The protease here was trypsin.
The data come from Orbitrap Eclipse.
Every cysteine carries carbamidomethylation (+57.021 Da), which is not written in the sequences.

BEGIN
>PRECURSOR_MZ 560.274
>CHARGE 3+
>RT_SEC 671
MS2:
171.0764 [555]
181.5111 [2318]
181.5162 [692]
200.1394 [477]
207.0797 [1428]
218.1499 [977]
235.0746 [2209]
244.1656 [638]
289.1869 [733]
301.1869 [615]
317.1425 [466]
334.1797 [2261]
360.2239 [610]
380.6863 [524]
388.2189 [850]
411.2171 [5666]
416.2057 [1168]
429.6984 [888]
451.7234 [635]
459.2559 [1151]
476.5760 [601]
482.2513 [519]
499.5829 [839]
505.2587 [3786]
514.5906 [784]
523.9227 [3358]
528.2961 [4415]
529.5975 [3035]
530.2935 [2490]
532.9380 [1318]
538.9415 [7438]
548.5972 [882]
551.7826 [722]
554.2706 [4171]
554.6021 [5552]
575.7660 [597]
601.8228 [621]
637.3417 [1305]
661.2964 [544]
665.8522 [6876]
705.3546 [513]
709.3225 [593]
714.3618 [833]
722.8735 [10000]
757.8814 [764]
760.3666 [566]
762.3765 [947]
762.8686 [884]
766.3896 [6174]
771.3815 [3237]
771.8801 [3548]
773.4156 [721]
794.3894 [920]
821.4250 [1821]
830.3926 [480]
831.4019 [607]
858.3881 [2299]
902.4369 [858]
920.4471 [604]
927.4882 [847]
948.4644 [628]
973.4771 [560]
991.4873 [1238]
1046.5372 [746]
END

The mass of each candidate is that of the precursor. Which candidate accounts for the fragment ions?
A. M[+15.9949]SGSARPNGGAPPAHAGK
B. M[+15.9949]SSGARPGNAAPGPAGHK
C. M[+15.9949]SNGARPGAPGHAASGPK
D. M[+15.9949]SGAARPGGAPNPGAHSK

M[+15.9949]SNGARPGAPGHAASGPK, option C. Matching the b and y ions to the spectrum gives 3 for A, 3 for B, 18 for C and 3 for D.

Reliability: 0.99
Peak identities: {"b2-CH4SO": 171.0764, "a2": 207.0797, "b2": 235.0746, "y2": 244.1656, "y3": 301.1869, "b6²⁺": 317.1425, "y7²⁺": 334.1797, "y4": 388.2189, "y9²⁺": 411.2171, "b9²⁺": 429.6984, "y5": 459.2559, "y16³⁺": 482.2513, "y6": 530.2935, "precursor-CH4SO³⁺": 538.9415, "precursor-H2O³⁺": 554.2706, "precursor-NH3³⁺": 554.6021, "y13²⁺": 601.8228, "y14²⁺": 637.3417, "y15²⁺": 665.8522, "b16-H2O²⁺": 709.3225, "y16-NH3²⁺": 714.3618, "y16²⁺": 722.8735, "y17-NH3²⁺": 757.8814, "y17²⁺": 766.3896, "b9-CH4SO": 794.3894, "y9": 821.4250, "a9": 830.3926, "b9": 858.3881, "b11-CH4SO": 948.4644, "y12": 1046.5372}